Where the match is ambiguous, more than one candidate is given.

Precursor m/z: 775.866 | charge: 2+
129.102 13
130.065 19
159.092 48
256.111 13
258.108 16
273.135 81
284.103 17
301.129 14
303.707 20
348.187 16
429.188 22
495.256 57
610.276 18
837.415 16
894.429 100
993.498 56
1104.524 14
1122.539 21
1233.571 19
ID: NWQEVGNLDFGGSK, probability 99%
Mods: none
Monoisotopic mass: 1549.7161 Da
Share of listed intensity explained: 91%
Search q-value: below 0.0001
Protein: Sucrose-6-phosphate hydrolase (scrB, P13522)
Organism: Streptococcus mutans
Precursor neutral mass: 1549.717 Da
Residues the ladder does not order: N1-W2, N7-L8, G11-K14
Fragment annotation:
129.102 13 y1-H2O
130.065 19 ?
159.092 48 immonium W
256.111 13 ?
258.108 16 internal QE
273.135 81 a2
284.103 17 b2-NH3
301.129 14 b2
303.707 20 ?
348.187 16 y4
429.188 22 b3
495.256 57 y5
610.276 18 y6
837.415 16 y8
894.429 100 y9
993.498 56 y10
1104.524 14 y11-H2O
1122.539 21 y11
1233.571 19 y12-NH3

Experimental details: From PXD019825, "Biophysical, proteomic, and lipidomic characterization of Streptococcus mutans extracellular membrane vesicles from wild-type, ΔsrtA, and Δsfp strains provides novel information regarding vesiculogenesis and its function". Organism(s): Streptococcus mutans serotype C. Sample details: material: cytoplasmic membrane; medium: Terleckyj defined medium; genotype: sfp deletion. Enzymatic digestion was performed using trypsin. Data acquired on Q Exactive HF.